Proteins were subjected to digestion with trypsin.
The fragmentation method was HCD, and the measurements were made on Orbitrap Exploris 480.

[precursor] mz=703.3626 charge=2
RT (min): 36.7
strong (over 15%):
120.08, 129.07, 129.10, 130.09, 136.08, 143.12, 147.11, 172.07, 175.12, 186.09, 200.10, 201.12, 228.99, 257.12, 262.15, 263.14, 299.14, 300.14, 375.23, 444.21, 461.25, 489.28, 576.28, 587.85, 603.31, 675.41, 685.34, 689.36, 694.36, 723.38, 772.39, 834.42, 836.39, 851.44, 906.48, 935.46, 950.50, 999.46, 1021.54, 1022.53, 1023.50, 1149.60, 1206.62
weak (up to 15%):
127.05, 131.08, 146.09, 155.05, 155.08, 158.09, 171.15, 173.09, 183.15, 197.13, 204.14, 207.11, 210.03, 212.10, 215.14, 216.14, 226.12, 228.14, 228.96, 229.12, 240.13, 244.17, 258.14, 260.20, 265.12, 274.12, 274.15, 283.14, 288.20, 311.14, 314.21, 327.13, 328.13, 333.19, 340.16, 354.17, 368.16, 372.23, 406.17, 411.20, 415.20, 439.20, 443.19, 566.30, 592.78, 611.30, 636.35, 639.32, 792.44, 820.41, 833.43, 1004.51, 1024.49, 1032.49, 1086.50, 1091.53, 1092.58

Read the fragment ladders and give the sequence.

The precursor is at m/z 703.3626, its charge is 2+, and its neutral mass is 1404.711 Da.

Starting from water plus a proton (19.018), the y series reads from the C-terminus:
y1 175.12: +156.10 = R
y2 262.15: +87.03 = S
y? 636.35: +374.20 = an unread stretch
y? 723.38: +87.03 = S
y? 851.44: +128.06 = Q
y? 950.50: +99.06 = V
y? 1021.54: +71.04 = A
y? 1149.60: +128.06 = Q
y? 1206.62: +57.02 = G
MH+ minus the last y ion: 199.10 = a gap that fits A + Q (order open)

b series read N-terminus first; origin at a proton (1.007):
b? 129.07: +128.06 = a gap that fits Q, or A + G (order open)
b? 200.10: +71.03 = A
b? 257.12: +57.02 = G

Combined: <128.06>AGQAVQS<374.20>SR. These steps give only the mass of each gap.

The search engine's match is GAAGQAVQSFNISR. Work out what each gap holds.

128.06: GA, 128.059 by calculation
374.20: FNI, 374.195 by calculation
Total: 1404.711 Da calculated, 1404.711 Da from the precursor.

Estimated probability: 99%
Fragment ions:
mz,ion
175.12,y1
262.15,y2
636.35,y5
723.38,y6
851.44,y7
950.50,y8
1021.54,y9
1149.60,y10
1206.62,y11
129.07,b2
200.10,b3
257.12,b4
158.09,y1-NH3
833.43,y7-H2O
1004.51,y9-NH3
566.30,y10-H2O++
368.16,b5-NH3
439.20,b6-NH3
694.36,precursor-H2O++
120.08,imm. F